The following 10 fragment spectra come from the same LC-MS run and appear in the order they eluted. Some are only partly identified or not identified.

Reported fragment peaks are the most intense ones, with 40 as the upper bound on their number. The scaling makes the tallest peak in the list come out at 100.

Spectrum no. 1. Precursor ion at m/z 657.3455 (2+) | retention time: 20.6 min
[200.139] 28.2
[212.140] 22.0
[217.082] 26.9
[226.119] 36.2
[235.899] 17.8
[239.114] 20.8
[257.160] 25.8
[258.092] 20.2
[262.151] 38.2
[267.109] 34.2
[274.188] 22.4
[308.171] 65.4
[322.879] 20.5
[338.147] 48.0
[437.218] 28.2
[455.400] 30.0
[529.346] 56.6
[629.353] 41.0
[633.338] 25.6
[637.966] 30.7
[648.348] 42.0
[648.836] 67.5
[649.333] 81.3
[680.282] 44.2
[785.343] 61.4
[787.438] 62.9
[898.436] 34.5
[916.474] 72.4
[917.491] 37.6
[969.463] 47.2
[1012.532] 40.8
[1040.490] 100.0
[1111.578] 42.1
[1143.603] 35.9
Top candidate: GPSREEELAAVR [firm, 99%]
Calculated monoisotopic mass: 1312.6735 Da
Mass error: +2.2 ppm
From protein: Multiple myeloma tumor-associated protein 2 (MMTAG2, Q9BU76)
Assignments: y2-NH3 at 257.160; y2 at 274.188; y5 at 529.346; p-H2O++ at 648.348; p-NH3++ at 648.836; p-NH3++ iso1 at 649.333; b7 at 785.343; y7 at 787.438; b8 at 898.436; y8 at 916.474; b9 at 969.463; b10 at 1040.490

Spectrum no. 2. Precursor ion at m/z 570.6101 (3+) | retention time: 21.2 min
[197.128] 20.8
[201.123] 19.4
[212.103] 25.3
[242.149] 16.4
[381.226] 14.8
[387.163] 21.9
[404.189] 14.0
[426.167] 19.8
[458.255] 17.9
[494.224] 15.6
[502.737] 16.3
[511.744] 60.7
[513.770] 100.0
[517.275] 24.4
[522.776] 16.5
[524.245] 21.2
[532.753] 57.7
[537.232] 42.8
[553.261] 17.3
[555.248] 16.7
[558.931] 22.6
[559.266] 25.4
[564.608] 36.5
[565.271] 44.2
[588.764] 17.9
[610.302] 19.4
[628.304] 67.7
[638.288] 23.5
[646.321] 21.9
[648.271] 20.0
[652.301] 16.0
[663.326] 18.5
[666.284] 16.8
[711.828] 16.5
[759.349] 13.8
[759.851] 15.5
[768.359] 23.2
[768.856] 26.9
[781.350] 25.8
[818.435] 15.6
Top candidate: LQEKEELRELNDR with a calcium ion in place of two protons (+37.947 Da); the site is not settled [good, 90%]
Assignments: b2 at 242.149; y3-NH3 at 387.163; y3 at 404.189; y7++ at 458.255; y8-H2O++ at 513.770; y4 at 517.275; y8++ at 522.776; b8-NH3++ at 524.245; b8++ at 532.753; b4 at 537.232; p-H2O+++ at 564.608; b9-NH3++ at 588.764; y5-H2O at 628.304; a5 at 638.288; y5 at 646.321; b5-H2O at 648.271; b5 at 666.284; b12-H2O++ at 759.349; b12-NH3++ at 759.851; b12++ at 768.359; b12++ iso1 at 768.856

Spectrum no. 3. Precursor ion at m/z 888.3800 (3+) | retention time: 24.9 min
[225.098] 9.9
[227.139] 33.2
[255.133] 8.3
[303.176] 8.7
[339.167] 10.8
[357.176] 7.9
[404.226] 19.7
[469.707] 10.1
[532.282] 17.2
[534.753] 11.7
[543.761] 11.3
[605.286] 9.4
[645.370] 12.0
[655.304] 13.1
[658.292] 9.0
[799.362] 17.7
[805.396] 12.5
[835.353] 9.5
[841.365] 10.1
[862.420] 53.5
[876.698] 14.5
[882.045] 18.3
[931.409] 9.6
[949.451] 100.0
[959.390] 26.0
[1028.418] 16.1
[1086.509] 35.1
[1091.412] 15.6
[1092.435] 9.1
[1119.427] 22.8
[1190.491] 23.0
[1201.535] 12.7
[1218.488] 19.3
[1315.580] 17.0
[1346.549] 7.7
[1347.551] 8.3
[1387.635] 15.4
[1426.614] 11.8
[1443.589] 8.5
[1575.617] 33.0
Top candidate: (fo)-DLERDSGC(cam)C(cam)VQNDHSGC(cam)IQTQR [speculative, 35%]; DLERDS(fo)GC(cam)C(cam)VQNDHSGC(cam)IQTQR [speculative, 5%]
The doubt is over which residue is modified.
Assignments (best match): int HS at 225.098; y2 at 303.176; y3 at 404.226; y4 at 532.282; y9-H2O++ at 534.753; y9++ at 543.761; y5 at 645.370; y11++ at 658.292; y6 at 805.396; y7 at 862.420; y8 at 949.451; y9 at 1086.509; y10 at 1201.535; y11 at 1315.580; y12-NH3 at 1426.614

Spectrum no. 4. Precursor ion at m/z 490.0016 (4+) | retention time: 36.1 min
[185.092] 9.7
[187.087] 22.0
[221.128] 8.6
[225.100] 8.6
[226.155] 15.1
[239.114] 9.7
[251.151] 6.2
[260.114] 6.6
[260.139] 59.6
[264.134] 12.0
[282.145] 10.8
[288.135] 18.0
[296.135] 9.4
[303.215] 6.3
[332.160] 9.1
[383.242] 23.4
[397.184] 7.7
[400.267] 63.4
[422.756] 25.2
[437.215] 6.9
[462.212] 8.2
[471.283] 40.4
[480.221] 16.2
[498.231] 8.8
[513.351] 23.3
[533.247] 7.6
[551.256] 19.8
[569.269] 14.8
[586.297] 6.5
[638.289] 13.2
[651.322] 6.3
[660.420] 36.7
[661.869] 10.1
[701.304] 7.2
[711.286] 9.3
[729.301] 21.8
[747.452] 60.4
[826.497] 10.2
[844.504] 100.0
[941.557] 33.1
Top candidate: TWAAH(ox)TTAC(cam)PPSFLPKR [tentative, 55%]; TW(ox)AAHTTAC(cam)PPSFLPKR [speculative, 10%]
The doubt is over which residue is modified.
Assignments (best match): int PS at 185.092; int AH(ox) at 225.100; int PK at 226.155; a2 at 260.139; int PPS-H2O at 264.134; int PPS at 282.145; b2 at 288.135; int AAH(ox) at 296.135; y2 at 303.215; int PSF at 332.160; y3-NH3 at 383.242; int AAH(ox)T at 397.184; y3 at 400.267; y7++ at 422.756; y8++ at 471.283; y4 at 513.351; y5 at 660.420; y6 at 747.452; y7-H2O at 826.497; y7 at 844.504; y8 at 941.557

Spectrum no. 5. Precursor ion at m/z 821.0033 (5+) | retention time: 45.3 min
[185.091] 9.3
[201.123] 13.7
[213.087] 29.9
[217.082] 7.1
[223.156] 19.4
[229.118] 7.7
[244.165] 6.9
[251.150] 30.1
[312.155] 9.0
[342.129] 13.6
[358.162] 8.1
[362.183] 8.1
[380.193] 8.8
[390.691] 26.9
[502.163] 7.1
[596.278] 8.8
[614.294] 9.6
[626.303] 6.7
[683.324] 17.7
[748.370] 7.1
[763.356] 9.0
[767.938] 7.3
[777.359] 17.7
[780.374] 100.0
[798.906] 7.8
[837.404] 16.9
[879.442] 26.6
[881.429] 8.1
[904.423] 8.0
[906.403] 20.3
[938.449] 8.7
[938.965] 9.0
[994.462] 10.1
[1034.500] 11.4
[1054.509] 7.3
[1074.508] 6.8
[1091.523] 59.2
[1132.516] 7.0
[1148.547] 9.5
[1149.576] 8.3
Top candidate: no peptide assigned

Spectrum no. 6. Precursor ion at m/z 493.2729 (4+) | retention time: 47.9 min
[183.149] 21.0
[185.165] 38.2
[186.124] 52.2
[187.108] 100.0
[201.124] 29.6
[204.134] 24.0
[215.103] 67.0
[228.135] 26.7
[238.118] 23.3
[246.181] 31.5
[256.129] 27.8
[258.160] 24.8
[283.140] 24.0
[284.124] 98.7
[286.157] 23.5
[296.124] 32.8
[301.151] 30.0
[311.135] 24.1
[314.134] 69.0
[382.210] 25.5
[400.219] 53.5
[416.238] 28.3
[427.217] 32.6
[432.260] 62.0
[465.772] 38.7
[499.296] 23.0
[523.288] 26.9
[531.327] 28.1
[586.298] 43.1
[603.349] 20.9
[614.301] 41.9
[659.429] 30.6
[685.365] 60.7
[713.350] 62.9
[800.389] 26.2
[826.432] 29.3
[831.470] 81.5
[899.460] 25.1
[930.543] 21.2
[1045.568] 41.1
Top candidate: VDK(cam)PSEIVDVGDKVWVK [fair, 65%]
Assignments: a2 at 187.108; b2 at 215.103; y2 at 246.181; int VW-CO at 258.160; int VW at 286.157; int PSE-H2O at 296.124; int DK(cam) at 301.151; int PSE at 314.134; b3 at 400.219; y7++ at 416.238; int PSEI at 427.217; y3 at 432.260; y8++ at 465.772; y9++ at 523.288; y4 at 531.327; y5 at 659.429; y12-NH3++ at 685.365; b6 at 713.350; b7 at 826.432; y7 at 831.470; y8 at 930.543; y9 at 1045.568

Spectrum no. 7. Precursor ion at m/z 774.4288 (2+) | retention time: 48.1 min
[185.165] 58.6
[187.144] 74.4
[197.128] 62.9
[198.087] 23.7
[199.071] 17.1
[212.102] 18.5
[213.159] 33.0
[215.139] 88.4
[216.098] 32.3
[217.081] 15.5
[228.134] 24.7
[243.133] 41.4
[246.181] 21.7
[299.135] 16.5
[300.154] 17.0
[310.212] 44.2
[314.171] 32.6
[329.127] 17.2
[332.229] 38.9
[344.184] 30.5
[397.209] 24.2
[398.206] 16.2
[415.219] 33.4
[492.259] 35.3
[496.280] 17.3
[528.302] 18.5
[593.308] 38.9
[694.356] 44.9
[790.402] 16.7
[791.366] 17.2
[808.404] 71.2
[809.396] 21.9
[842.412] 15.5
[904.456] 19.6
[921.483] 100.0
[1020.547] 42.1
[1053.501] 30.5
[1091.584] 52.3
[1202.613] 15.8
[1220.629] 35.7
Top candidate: ITLEAVLNTTC(cam)K(cam)K [fair, 70%]
Assignments: int VL-CO at 185.165; a2 at 187.144; b2-H2O at 197.128; int NT-H2O at 198.087; int VL at 213.159; b2 at 215.139; int NT at 216.098; int LN at 228.134; int LE at 243.133; int EAV at 300.154; b3-H2O at 310.212; int LEA at 314.171; y2 at 332.229; int TLE at 344.184; int TLEA at 415.219; y3 at 492.259; b5 at 528.302; y4 at 593.308; y5 at 694.356; y6-NH3 at 791.366; y6 at 808.404; y7-NH3 at 904.456; y7 at 921.483; y8 at 1020.547; y9 at 1091.584; y10-H2O at 1202.613; y10 at 1220.629

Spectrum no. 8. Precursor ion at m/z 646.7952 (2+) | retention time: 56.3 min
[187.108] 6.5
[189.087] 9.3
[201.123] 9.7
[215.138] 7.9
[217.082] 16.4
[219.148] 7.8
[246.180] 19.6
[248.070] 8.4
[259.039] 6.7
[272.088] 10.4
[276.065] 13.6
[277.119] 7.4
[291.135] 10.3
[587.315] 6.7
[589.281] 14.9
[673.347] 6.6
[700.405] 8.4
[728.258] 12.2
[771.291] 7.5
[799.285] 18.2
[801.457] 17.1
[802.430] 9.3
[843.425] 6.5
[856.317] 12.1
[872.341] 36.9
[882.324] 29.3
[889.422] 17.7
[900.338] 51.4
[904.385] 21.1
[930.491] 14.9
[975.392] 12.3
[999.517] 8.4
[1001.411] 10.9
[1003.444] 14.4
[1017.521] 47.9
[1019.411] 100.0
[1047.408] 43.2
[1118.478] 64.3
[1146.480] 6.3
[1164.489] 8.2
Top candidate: unidentified

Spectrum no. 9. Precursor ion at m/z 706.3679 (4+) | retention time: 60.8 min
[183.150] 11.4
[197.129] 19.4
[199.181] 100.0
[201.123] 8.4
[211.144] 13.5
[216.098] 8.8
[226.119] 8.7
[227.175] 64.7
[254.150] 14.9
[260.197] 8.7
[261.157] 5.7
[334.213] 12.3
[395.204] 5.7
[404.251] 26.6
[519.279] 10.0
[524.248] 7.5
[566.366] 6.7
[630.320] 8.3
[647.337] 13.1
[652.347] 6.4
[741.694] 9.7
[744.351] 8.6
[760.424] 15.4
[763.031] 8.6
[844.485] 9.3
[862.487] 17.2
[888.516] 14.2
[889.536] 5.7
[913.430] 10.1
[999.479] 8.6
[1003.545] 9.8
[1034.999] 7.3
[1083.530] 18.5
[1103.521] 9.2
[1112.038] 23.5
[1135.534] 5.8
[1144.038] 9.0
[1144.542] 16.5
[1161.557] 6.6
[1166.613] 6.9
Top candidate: LILPVGPAGGNQM(ox)LEQYDKLQDGSIK and a sodium ion in place of a proton (+21.982 Da), position not fixed by the fragments [tentative, 40%]
Assignments: int LP-CO at 183.150; int PV at 197.129; a2 at 199.181; int SI at 201.123; int LP at 211.144; int GPA at 226.119; b2 at 227.175; int PVG at 254.150; y2 at 260.197; y4 at 404.251; y5 at 519.279; y6 at 647.337; y7 at 760.424; y21+++ at 763.031; y8 at 888.516; y9 at 1003.545; y21-CH4SO++ at 1112.038; y21-NH3++ at 1135.534; y21++ at 1144.038; y21++ iso1 at 1144.542; y10 at 1166.613

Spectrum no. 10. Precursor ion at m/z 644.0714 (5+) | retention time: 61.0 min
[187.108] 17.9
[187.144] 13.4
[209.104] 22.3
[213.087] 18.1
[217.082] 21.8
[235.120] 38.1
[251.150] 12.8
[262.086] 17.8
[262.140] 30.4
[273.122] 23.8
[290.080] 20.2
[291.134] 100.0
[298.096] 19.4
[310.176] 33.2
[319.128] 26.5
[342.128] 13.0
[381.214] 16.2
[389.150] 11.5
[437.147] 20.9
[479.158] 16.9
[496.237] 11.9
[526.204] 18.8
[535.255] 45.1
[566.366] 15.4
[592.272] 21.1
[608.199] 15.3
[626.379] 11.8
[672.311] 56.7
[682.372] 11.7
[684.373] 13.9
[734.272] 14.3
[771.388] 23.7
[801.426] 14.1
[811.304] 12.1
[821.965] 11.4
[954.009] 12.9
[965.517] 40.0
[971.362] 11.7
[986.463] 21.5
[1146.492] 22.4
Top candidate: (+26)-EYC(cam)EFMHGYFHEEATLC(cam)SQVHC(cam)LDK [tentative, 40%]
Assignments: y2 at 262.140; a2 at 291.134; b2 at 319.128; int C(cam)LD at 389.150; int C(cam)EF at 437.147; b3 at 479.158; int HC(cam)LD at 526.204; y4 at 535.255; b4 at 608.199; y5 at 672.311; y6 at 771.388; y8 at 986.463; y9 at 1146.492

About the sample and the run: The sample was taken from Homo sapiens. Recorded for this sample: material: cells (anti-HA immunoprecipitate); genotype: HA-iRhom2 wild type; treatment: KRAS G12V expression; medium: DMEM high glucose with 10% FBS; extract: anti-HA pull-down, on-bead tryptic digest. Enzyme used for proteolysis: trypsin. Fragment spectra were generated by HCD and measured on Q Exactive.